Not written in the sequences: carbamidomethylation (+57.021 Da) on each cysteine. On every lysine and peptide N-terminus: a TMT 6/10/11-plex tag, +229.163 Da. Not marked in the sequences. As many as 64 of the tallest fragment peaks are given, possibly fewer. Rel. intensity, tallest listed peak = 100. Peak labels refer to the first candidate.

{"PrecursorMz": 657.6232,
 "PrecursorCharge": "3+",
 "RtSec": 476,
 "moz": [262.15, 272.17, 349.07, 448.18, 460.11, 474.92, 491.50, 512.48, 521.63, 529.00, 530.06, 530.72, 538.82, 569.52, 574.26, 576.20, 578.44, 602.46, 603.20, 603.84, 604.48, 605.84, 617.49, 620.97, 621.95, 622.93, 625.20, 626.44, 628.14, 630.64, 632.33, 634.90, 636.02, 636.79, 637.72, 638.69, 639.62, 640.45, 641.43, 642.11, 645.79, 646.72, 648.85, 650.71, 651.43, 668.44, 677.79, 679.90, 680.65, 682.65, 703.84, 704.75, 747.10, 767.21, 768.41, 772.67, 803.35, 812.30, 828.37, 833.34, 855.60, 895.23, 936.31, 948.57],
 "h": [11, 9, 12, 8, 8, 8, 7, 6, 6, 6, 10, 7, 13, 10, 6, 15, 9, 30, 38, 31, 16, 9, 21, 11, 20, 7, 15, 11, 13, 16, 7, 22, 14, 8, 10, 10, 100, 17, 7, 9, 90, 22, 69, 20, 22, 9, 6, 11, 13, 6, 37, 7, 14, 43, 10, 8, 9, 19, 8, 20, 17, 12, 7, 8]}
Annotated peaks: 262.15 -> y2 +SR; 349.07 -> y3 +S; 767.21 -> y7; 895.23 -> y8 +Q; 448.18 -> y8++; 512.48 -> y9++ +Q; 677.79 -> y12++ +SED; 833.34 -> b5; 948.57 -> b6 +D; 538.82 -> b7++ +Q; 603.20 -> b8++ +Q; 703.84 -> b10++ +SD; 855.60 -> b13++ +SES; 460.11 -> y4-H2O; 768.41 -> y7 isotope
Match: QCVSEDQQSDSESSR 0.99
Formula: C72[13C]4H124N23[15N]O35S; Mass error: -0.4 ppm; Matched intensity: 23%; Cleavages seen: 8 of 14

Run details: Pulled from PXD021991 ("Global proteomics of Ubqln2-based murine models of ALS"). The study's record names Homo sapiens and Mus musculus. Sample details: material: hippocampus; tmt channels: Ubqln2 knockout and wild type littermates mixed; method: TMT10-plex SPS-MS3, Orbitrap Fusion; fraction: 4. Protein digestion was performed with trypsin. For these spectra the fragmentation method was CID. The fragment scans are low resolution (about ±0.5 m/z).